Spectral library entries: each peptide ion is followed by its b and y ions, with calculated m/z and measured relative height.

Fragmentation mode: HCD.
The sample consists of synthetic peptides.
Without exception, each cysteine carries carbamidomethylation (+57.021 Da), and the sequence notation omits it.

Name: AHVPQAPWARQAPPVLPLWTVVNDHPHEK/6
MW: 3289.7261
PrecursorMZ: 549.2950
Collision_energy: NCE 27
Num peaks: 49
147.113 129 y1
203.116 20 b4++
207.111 33 y3++
209.103 309 b2
267.145 420 b5++
276.155 50 y2
302.664 247 b6++
308.172 999 b3
324.167 34 y5++
392.532 24 y10+++
405.224 91 b4
413.214 68 y3
414.888 68 b11+++
438.567 270 b12+++
438.702 80 y7++
444.230 46 b8++
454.558 130 y11+++
470.918 301 b13+++
488.236 331 y8++
510.267 341 y4
524.604 771 y13+++
533.283 697 b5
536.292 94 b15+++
537.770 358 y9++
562.298 97 y14+++
573.986 51 b16+++
588.294 749 y10++
604.320 454 b6
606.337 71 b17+++
621.828 157 b11++
627.672 83 y16+++
647.326 150 y5
657.347 906 b12++
660.023 134 y17+++
681.333 857 y11++
701.373 89 b7
705.873 109 b13++
737.875 112 y12++
754.399 43 b14++
762.353 64 y6
786.402 662 y13++
803.934 542 b15++
842.944 107 y14++
860.476 314 b16++
876.396 168 y7
941.005 67 y16++
975.464 170 y8
1074.533 59 y9
1175.580 61 y10

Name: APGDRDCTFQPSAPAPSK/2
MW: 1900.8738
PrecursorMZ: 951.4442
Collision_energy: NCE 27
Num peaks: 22
147.113 39 y1
169.097 24 b2
234.145 49 y2
331.198 999 y3
402.235 40 y4
499.287 812 y5
570.325 126 y6
612.274 79 b6
657.357 48 y7
702.304 52 b13++
754.409 650 y8
781.375 232 y14++
786.349 132 b15++
867.399 223 y16++
882.468 52 y9
915.926 84 y17++
1020.420 150 b9
1148.479 609 b10
1290.615 52 y12
1332.564 114 b12
1403.601 652 b13
1571.691 347 b15

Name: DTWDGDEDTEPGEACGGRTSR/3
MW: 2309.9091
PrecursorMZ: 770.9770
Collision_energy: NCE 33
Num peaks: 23
175.119 48 y1
217.082 123 b2
262.151 9 y2
363.199 21 y3
397.190 9 y7++
403.161 34 b3
432.709 92 y8++
497.230 7 y9++
518.188 46 b4
525.741 28 y10++
574.267 989 y11++
633.343 13 y6
638.789 119 y12++
689.312 674 y13++
746.826 361 y14++
811.347 502 y15++
819.279 11 b7
864.410 33 y8
868.861 192 y16++
897.371 999 y17++
954.885 897 y18++
1047.925 179 y19++
1147.527 30 y11

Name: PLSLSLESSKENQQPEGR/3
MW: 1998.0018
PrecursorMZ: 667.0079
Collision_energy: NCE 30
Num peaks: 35
175.119 52 y1
181.095 17 y3++
211.144 472 b2
229.622 11 y4++
232.140 168 y2
298.176 413 b3
361.183 22 y3
411.260 89 b4
458.236 628 y4
498.292 62 b5
543.270 63 y9++
586.294 153 y5
586.786 63 y10++
611.376 15 b6
630.302 161 y11++
643.335 13 b12++
694.824 210 y12++
707.365 16 b13++
714.353 80 y6
740.419 36 b7
751.366 242 y13++
771.394 22 b14++
794.882 593 y14++
828.396 155 y7
851.424 235 y15++
894.940 999 y16++
912.952 14 b17++
951.482 260 y17++
957.438 176 y8
1085.533 42 y9
1172.565 52 y10
1259.597 95 y11
1388.640 47 y12
1501.724 13 y13
1588.756 20 y14

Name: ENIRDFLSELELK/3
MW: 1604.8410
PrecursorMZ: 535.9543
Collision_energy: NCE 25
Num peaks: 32
147.113 31 y1
244.093 18 b2
251.665 6 y4++
260.197 96 y2
314.656 7 b5++
316.187 3 y5++
357.177 9 b3
359.703 131 y6++
388.190 39 b6++
389.239 41 y3
416.245 41 y7++
444.732 24 b7++
488.248 19 b8++
502.324 187 y4
513.278 3 b4
552.770 11 b9++
609.312 5 b10++
625.343 76 y10++
628.305 25 b5
631.366 179 y5
673.833 3 b11++
681.885 114 y11++
718.398 999 y6
730.375 10 b12++
738.906 50 y12++
775.373 194 b6
831.482 128 y7
888.457 66 b7
975.489 9 b8
978.551 3 y8
1093.578 3 y9
1104.532 12 b9

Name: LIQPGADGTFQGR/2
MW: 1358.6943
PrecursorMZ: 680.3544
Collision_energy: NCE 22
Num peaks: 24
175.119 5 y1
227.175 142 b2
232.140 24 y2
355.234 512 b3
360.199 13 y3
452.287 5 b4
454.715 6 y9++
503.241 239 y10++
507.267 22 y4
509.308 5 b5
567.270 419 y11++
580.345 22 b6
608.315 7 y5
623.812 13 y12++
665.337 64 y6
695.372 9 b7
752.394 2 b8
780.363 59 y7
851.401 15 y8
853.441 2 b9
908.422 28 y9
1005.475 999 y10
1128.568 2 b11
1133.533 54 y11

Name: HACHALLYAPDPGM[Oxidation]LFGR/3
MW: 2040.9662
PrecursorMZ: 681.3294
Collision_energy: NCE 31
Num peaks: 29
175.119 114 y1
209.103 31 b2
232.140 41 y2
253.600 100 b4++
289.119 487 b5++
345.661 846 b6++
369.134 55 b3
379.209 32 y3
397.205 436 y7++
402.203 711 b7++
454.718 32 y8++
483.734 225 b8++
492.293 59 y4
503.245 222 y9++
506.193 80 b4
519.253 86 b9++
538.763 57 y10++
577.230 239 b5
639.328 29 y5
690.314 329 b6
696.350 77 y6
793.403 999 y7
803.398 366 b7
908.429 88 y8
966.461 130 b8
1005.482 362 y9
1037.499 180 b9
1076.519 61 y10
1239.583 44 y11

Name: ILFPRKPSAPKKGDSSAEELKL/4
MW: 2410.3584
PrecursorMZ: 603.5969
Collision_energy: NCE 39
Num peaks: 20
132.102 222 y1
227.175 765 b2
260.197 999 y2
373.281 192 y3
502.324 73 y4
594.340 50 b17+++
631.366 39 y5
680.369 81 b19+++
701.383 58 y13++
702.403 46 y6
729.071 86 y20+++
755.493 82 b6
766.765 64 y21+++
876.467 96 y8
891.007 142 b17++
955.528 133 b18++
1010.615 158 b9
1020.050 172 b19++
1048.516 122 y10
1176.611 39 y11

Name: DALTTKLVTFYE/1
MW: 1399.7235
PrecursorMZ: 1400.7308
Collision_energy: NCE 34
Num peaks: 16
187.071 95 b2
300.155 327 b3
311.124 34 y2
401.203 350 b4
502.251 156 b5
559.240 13 y4
630.346 197 b6
743.430 999 b7
842.498 494 b8
899.487 89 y7
943.546 82 b9
1000.535 33 y8
1090.614 62 b10
1101.583 14 y9
1253.678 35 b11
1285.704 10 y11

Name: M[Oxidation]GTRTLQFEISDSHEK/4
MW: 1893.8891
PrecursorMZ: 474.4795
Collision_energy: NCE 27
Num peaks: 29
147.113 247 y1
205.064 53 b2
207.111 53 y3++
250.627 220 y4++
276.155 68 y2
308.140 34 y5++
351.656 389 y6++
364.505 54 y9+++
402.705 285 b7++
408.198 260 y7++
413.214 111 y3
472.720 86 y8++
476.239 208 b8++
500.246 341 y4
540.761 239 b9++
546.254 265 y9++
563.261 49 b5
564.285 28 y14+++
583.292 86 y15+++
597.303 72 b10++
610.283 39 y10++
615.273 452 y5
666.825 33 y11++
676.345 136 b6
702.305 999 y6
804.403 185 b7
815.389 381 y7
944.432 69 y8
1080.514 65 b9

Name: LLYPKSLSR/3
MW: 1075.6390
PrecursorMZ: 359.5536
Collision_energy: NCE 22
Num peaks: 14
175.119 9 y1
227.175 97 b2
231.637 5 y4++
262.151 19 y2
295.685 57 y5++
308.197 4 b5++
344.211 528 y6++
375.235 17 y3
390.239 5 b3
425.743 999 y7++
462.267 116 y4
482.285 406 y8++
590.362 70 y5
687.415 177 y6

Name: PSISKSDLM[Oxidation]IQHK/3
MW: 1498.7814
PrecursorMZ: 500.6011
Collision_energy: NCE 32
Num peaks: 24
147.113 586 y1
185.092 410 b2
284.172 265 y2
298.176 45 b3
358.185 80 b7++
385.208 66 b4
393.221 102 y6++
412.230 142 y3
488.244 146 b9++
513.303 69 b5
525.314 207 y4
558.298 140 y9++
600.335 147 b6
601.814 600 y10++
608.816 81 b11++
658.356 329 y11++
677.345 101 b12++
701.872 999 y12++
715.362 102 b7
785.434 148 y6
900.461 98 y7
987.493 311 y8
1115.588 49 y9
1202.620 82 y10

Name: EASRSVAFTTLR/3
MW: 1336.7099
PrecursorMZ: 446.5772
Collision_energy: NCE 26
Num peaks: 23
175.119 82 y1
195.129 4 y3++
201.087 19 b2
245.653 43 y4++
288.203 104 y2
315.664 12 b6++
319.187 69 y5++
351.182 13 b7++
354.706 4 y6++
389.251 423 y3
444.220 6 b4
490.298 999 y4
525.806 20 y9++
531.252 26 b5
569.322 231 y10++
582.306 15 b11++
604.841 114 y11++
630.321 89 b6
637.367 699 y5
701.358 223 b7
708.404 453 y6
807.472 6 y7
848.426 48 b8